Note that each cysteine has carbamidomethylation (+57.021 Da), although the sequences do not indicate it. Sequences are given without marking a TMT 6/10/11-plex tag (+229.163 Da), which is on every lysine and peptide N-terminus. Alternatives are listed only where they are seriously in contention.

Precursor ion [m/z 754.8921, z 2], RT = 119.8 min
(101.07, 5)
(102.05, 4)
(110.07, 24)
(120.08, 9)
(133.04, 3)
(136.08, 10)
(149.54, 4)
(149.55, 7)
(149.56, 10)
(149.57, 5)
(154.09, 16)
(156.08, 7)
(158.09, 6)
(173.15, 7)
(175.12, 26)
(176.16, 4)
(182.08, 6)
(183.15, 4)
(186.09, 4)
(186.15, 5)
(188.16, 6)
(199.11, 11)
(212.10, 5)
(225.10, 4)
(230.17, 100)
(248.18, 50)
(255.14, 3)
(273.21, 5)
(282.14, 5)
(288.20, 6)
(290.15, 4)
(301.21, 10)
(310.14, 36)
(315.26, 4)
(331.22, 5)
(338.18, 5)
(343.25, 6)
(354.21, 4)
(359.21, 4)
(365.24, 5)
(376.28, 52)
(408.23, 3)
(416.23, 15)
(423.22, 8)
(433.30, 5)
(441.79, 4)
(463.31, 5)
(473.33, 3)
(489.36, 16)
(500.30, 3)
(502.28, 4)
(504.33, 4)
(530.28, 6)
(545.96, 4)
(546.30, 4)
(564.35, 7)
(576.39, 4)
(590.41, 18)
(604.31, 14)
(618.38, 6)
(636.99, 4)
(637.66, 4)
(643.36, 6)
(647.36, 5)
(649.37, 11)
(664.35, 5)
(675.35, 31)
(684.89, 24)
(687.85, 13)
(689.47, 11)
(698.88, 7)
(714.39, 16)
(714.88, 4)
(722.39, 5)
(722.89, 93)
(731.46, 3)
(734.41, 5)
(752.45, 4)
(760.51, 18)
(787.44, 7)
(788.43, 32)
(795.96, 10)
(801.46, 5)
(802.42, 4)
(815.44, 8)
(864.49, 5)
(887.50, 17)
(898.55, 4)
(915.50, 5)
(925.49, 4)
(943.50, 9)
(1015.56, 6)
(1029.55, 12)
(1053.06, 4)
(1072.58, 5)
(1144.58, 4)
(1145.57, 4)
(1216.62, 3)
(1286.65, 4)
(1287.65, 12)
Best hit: ADNLATQM[Oxidation]LMR, probability 0.55; else ADNLATQMLM[Oxidation]R, probability 0.30
From protein: Sarcalumenin (SRL, F1RK48) | Residues: 588-598 | Species: Sus scrofa | Measured neutral mass: 1507.770 Da
Ions assigned (top candidate):
- 175.12: y1 +R
- 301.21: b1 +A
- 416.23: b2 +D
- 530.28: b3 +N
- 643.36: b4 +L
- 714.39: b5 +A
- 815.44: b6 +T
- 943.50: b7 +Q
- 158.09: y1-NH3
- 802.42: y7-CH4SO
- 1029.55: y9-CH4SO
- 1144.58: y10-CH4SO
- 925.49: b7-H2O
- 273.21: a1
- 502.28: a3
- 787.44: a6
- 915.50: a7
- 722.89: prec-CH4SO²⁺
- 101.07: Imm-Q
- 230.17: tag ion

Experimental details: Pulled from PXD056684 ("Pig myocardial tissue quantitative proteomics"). The sample was obtained from Sus scrofa domesticus. The sample: strain: Large White; material: myocardial tissue. Cleavage enzyme: trypsin. These are HCD spectra acquired on Orbitrap Fusion.